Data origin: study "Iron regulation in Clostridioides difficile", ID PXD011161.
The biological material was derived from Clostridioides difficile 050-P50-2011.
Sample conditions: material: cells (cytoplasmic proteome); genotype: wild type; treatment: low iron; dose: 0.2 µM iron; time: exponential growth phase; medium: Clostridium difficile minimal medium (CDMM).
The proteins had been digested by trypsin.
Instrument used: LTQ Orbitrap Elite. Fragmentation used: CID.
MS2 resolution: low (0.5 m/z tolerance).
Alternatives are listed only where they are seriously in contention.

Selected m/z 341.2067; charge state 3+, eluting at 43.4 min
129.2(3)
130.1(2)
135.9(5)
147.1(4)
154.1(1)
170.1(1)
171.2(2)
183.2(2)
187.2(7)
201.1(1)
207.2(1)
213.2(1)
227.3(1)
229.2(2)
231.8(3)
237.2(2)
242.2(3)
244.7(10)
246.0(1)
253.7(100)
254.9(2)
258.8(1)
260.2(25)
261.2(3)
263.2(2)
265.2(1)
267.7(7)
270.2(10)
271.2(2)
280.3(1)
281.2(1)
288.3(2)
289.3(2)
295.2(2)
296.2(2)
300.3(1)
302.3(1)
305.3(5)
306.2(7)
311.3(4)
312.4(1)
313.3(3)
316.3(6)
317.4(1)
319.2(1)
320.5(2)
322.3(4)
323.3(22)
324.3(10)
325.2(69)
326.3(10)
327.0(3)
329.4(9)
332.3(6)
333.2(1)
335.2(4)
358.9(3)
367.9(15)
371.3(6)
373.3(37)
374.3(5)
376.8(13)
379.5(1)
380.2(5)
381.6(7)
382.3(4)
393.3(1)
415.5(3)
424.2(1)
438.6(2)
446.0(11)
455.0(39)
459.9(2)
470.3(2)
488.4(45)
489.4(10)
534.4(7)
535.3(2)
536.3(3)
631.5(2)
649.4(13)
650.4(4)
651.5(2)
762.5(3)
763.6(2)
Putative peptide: IRTYDLLK
Match probability: 99%
Chemical formula: C47H80N12O13
Intensity explained: 54%
Bonds covered: 7 of 7
Measured neutral mass: 1020.598 Da
Order not shown by the fragments: none
Peak assignments: 147.1 (y1), 260.2 (y2), 373.3 (y3), 488.4 (y4), 244.7 (y4^2+), 376.8 (y6^2+), 455.0 (y7^2+), 270.2 (b2), 371.3 (b3), 534.4 (b4), 267.7 (b4^2+), 649.4 (b5), 325.2 (b5^2+), 762.5 (b6), 129.2 (y1-18), 470.3 (y4-18), 367.9 (y6-18^2+), 446.0 (y7-18^2+), 374.3 (y3 13C), 489.4 (y4 13C), 535.3 (b4 13C), 650.4 (b5 13C), 763.6 (b6 13C)